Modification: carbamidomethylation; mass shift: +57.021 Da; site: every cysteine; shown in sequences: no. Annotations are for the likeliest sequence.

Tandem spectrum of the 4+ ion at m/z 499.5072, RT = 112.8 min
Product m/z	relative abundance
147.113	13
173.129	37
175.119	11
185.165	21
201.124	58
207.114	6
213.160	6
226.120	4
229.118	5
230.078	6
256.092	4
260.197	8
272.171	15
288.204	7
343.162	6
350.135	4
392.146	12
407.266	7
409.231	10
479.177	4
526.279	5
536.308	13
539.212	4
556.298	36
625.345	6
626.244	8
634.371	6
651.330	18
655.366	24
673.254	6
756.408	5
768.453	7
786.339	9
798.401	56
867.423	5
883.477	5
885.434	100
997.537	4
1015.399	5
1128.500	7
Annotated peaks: y1 +R = 175.12, y2 +P = 272.17, y3 +H = 409.23, y4 +F = 556.30, y5 +V = 655.37, y6 +L = 768.45, y7 +D = 883.48, b2 +VL = 213.16, a2 = 185.17, internal IND = 343.16, internal SDF = 350.14
Matches:
1) VLEGHSDFINDLVFHPR (99%)
Elemental formula: C91H135N25O26
Calculated monoisotopic mass: 1994.0010 Da
Error: -0.7 ppm
Protein: Nucleoporin 37 (Nup37, A0A8I6GDJ4)
Protein positions: 119-135
Residues the ladder does not order: V1-L2, E3-N10

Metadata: The sample material stems from Rattus norvegicus. Experimental condition: strain: Sprague-Dawley; material: liver; treatment: disulfiram; dose: 100 mg/kg body weight; medium: standard diet; time: 12 weeks. The peptides result from digestion with trypsin. Instrument = Q Exactive; fragmentation = HCD.